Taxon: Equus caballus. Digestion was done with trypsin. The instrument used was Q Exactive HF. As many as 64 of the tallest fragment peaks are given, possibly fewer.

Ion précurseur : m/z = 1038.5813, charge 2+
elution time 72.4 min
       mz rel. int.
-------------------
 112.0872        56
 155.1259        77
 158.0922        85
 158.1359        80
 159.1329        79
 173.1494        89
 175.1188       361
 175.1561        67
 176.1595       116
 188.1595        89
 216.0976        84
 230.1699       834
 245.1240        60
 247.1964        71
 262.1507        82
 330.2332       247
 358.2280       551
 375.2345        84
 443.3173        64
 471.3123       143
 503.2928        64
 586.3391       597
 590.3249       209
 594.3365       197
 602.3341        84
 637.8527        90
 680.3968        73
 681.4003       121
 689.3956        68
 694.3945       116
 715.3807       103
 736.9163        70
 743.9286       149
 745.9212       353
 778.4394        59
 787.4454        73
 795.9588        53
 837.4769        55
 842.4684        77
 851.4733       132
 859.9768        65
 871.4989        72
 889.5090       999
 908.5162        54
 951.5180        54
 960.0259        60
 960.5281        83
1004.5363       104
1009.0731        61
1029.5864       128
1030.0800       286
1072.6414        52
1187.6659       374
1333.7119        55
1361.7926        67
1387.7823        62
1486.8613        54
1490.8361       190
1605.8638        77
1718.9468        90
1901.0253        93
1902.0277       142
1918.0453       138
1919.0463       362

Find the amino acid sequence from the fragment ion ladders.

The 2+ precursor ion, m/z 1038.5813, has neutral mass 2075.148 Da.

The y series goes from the C-terminus, and its starting value is water plus a proton (19.018):
y1 175.1188: +156.1010 = R
y2 262.1507: +87.0319 = S
y3 375.2345: +113.0838 = L/I
y4 503.2928: +128.0583 = Q
y5 590.3249: +87.0321 = S
y6 689.3956: +99.0707 = V
y8 889.5090: +200.1134 = a gap that may be L/I + S, or T + V (this step gives no order)
y9 1004.5363: +115.0273 = D
y10 1361.7926: +357.2563 = K(+229.16)
y11 1490.8361: +129.0435 = E
y12 1605.8638: +115.0277 = D
y13 1718.9468: +113.0830 = L/I
Subtract the last y ion from the whole peptide (MH+): 357.21 = Q with the terminal +229.16

b ladder, read from the N-terminal end, beginning with a proton (1.007):
b1 358.2280: +357.2207 = Q with the terminal +229.16
b2 471.3123: +113.0843 = L/I
b3 586.3391: +115.0268 = D
b4 715.3807: +129.0416 = E
b5 1072.6414: +357.2607 = K(+229.16)
b6 1187.6659: +115.0245 = D
b8 1387.7823: +200.1164 = a gap that may be L/I + S, or T + V (this step gives no order)
b9 1486.8613: +99.0790 = V

So far the sequence reads [TMT6plex]-QLDEK[TMT6plex]D<200.1164>VSQLSR, with masses in place of the unread parts. Leu and Ile weigh the same, so both are written L.

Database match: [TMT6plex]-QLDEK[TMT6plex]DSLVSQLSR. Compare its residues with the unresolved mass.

200.1164: SL, 200.116 by calculation
Calculated mass 2075.163 Da; observed 2075.148 Da.

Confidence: 0.99
Peaks accounted for: 175.12 y1 | 262.15 y2 | 375.23 y3 | 503.29 y4 | 590.32 y5 | 689.40 y6 | 889.51 y8 | 1004.54 y9 | 1361.79 y10 | 681.40 y10(2+) | 1490.84 y11 | 745.92 y11(2+) | 1605.86 y12 | 1718.95 y13 | 859.98 y13(2+) | 358.23 b1 | 471.31 b2 | 586.34 b3 | 715.38 b4 | 1072.64 b5 | 1187.67 b6 | 637.85 b7(2+) | 1387.78 b8 | 694.39 b8(2+) | 1486.86 b9 | 743.93 b9(2+) | 787.45 b10(2+) | 851.47 b11(2+) | 158.09 y1-NH3 | 245.12 y2-NH3 | 871.50 y8-H2O | 736.92 y11-H2O(2+) | 778.44 b10-H2O(2+) | 842.47 b11-H2O(2+) | 330.23 a1 | 443.32 a2 | 1029.59 parent-H2O(2+) | 1030.08 parent-NH3(2+) | 216.10 int(SQ) | 602.33 int(DEK[TMT6plex]) | 112.09 imm(R-NH3) | 230.17 tag ion